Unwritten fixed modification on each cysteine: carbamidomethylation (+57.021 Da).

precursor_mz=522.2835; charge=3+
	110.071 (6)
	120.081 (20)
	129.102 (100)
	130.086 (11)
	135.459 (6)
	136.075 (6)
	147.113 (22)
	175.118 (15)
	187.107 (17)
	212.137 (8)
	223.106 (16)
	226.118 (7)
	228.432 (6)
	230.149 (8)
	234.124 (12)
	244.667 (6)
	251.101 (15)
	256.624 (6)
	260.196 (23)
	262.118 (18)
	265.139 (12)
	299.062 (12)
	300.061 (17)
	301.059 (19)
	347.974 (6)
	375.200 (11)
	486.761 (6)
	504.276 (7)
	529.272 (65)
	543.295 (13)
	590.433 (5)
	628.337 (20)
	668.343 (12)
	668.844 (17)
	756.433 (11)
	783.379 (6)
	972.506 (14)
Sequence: TKSYLSEKVPQER 99%
Elemental formula: C68H113N19O23 | Calculated mass: 1563.8257 Da | Precursor error: +1.9 ppm | Share of listed intensity explained: 37% | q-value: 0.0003 | From protein: Uncharacterized protein (ASPBRDRAFT_119451, A0A1L9USW0) | Position in protein: 273-285 | Residues the ladder does not order: T1-K2, S3-Y4, S6-E7, P10-E12
Ion assignments:
immonium Y 136.075
y1 175.118
b2-H2O 212.137
b2 230.149
y4-NH3 2+ 256.624
y4 2+ 265.139
y8 2+ 486.761
y4 529.272
y9 2+ 543.295
y5 628.337
y11 2+ 668.343
y11 2+ 13C 668.844
y6 756.433
y8 972.506

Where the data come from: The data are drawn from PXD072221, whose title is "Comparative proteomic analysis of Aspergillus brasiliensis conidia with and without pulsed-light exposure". Sample origin: Aspergillus brasiliensis CBS 101740. Protein cleavage by trypsin. Which instrument? Q Exactive HF.